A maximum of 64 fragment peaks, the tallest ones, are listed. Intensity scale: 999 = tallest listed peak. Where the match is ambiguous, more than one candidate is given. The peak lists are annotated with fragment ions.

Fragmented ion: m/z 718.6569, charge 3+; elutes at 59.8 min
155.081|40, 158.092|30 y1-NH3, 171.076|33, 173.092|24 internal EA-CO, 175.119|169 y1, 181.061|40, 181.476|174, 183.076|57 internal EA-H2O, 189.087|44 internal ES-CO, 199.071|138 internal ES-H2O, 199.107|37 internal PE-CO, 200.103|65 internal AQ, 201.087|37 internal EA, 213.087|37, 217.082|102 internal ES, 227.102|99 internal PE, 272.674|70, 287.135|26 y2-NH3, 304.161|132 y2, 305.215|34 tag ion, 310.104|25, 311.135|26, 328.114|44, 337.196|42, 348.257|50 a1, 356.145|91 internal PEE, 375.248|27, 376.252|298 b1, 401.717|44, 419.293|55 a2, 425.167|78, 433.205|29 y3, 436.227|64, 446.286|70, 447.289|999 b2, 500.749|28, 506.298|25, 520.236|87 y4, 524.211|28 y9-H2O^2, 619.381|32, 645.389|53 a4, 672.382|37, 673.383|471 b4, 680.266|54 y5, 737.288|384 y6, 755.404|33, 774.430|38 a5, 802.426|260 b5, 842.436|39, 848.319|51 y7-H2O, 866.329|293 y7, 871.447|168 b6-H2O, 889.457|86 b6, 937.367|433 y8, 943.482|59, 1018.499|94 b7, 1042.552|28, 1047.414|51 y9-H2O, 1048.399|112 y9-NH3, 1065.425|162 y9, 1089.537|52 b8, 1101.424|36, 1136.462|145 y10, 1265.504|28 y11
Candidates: {"[TMTpro]-AAPEESEAQAEGC[Carbamidomethyl]SEER": "almost certain, 99%"}
PTMs: a TMTpro tag on the N-terminus and carbamidomethylation on C13
Elemental formula: C79[13C]7H137N23[15N]2O37S
Calculated monoisotopic mass: 2152.9503 Da
Stretches of unproven order: P3-E4

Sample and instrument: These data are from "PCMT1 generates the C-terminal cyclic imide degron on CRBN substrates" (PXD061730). Species in the dataset: Homo sapiens and Mus musculus. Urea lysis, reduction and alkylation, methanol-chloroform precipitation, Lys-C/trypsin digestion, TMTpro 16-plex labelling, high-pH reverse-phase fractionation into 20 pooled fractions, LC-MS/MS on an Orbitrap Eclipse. Recorded for this sample: run type: fraction series; material: hippocampus; tmt channels: wild type and Crbn knockout mice (4 each); fraction: 4. The digestion used trypsin. The mass spectrometer used was Orbitrap Eclipse, with HCD as the fragmentation method.